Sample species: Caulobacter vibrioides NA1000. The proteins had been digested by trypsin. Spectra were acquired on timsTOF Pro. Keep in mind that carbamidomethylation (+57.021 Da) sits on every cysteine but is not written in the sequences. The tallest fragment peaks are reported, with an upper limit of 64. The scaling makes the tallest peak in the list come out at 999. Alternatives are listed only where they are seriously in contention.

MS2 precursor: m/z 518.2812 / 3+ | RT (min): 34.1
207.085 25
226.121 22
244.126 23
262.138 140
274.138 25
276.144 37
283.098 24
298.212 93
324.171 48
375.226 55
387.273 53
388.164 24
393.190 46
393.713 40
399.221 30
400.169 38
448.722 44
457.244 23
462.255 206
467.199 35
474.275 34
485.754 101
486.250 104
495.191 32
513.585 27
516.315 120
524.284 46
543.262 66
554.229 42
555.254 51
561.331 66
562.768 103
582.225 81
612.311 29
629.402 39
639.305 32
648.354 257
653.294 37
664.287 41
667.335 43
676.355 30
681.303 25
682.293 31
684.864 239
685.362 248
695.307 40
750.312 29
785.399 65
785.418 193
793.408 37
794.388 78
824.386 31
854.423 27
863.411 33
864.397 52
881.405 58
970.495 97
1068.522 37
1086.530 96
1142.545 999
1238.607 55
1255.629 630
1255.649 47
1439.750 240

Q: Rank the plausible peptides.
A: {"LALLGDGQHSVSLDK": 0.99}

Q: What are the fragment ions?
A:
y(2)-H2O: 244.126
y(2): 262.138
internal SVS: 274.138
b(3): 298.212
y(3): 375.226
internal LLGD: 399.221
y(8)-NH3++: 448.722
y(8)++: 457.244
y(4): 462.255
y(9)++: 485.754
y(10)++: 543.262
y(5): 561.331
y(11)-H2O++: 562.768
y(6): 648.354
y(13)-NH3++: 676.355
y(13)++: 684.864
y(13)++ M+1: 685.362
y(7): 785.418
y(9): 970.495
y(11): 1142.545
y(12)-NH3: 1238.607
y(12): 1255.629
y(14): 1439.750

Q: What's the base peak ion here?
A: Assignment for m/z 1142.545: y(11), i.e. the last 11 residues (GDGQHSVSLDK), charge 1+.

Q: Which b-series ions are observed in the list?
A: b3.